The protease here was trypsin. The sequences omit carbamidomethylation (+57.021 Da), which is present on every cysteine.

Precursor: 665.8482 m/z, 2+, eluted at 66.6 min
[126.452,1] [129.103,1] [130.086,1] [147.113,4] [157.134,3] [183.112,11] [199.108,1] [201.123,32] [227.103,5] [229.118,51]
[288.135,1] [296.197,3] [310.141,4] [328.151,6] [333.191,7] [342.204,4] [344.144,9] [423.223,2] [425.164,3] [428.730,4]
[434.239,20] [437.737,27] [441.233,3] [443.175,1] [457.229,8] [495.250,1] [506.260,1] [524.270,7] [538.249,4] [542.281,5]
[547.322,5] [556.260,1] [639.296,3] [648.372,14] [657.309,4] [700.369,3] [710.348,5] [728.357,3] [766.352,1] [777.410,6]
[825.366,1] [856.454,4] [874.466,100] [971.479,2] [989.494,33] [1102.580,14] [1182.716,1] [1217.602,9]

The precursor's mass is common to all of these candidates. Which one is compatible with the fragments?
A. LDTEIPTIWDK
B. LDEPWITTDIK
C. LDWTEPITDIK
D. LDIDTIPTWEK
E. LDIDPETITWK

Selected: E, LDIDPETITWK.

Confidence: almost certain
Peak identities:
* 147.113 = y1
* 333.191 = y2
* 434.239 = y3
* 547.322 = y4
* 648.372 = y5
* 777.410 = y6
* 874.466 = y7
* 437.737 = y7^2+
* 989.494 = y8
* 495.250 = y8^2+
* 1102.580 = y9
* 1217.602 = y10
* 229.118 = b2
* 342.204 = b3
* 457.229 = b4
* 129.103 = y1-H2O
* 130.086 = y1-NH3
* 856.454 = y7-H2O
* 428.730 = y7-H2O^2+
* 971.479 = y8-H2O
* 201.123 = a2
* 199.108 = int. PE-CO
* 227.103 = int. PE
* 288.135 = int. TW
* 310.141 = int. PET-H2O
* 328.151 = int. PET
* 344.144 = int. DID
* 441.233 = int. PETI
* 443.175 = int. DPET
* 542.281 = int. PETIT
* 728.357 = int. PETITW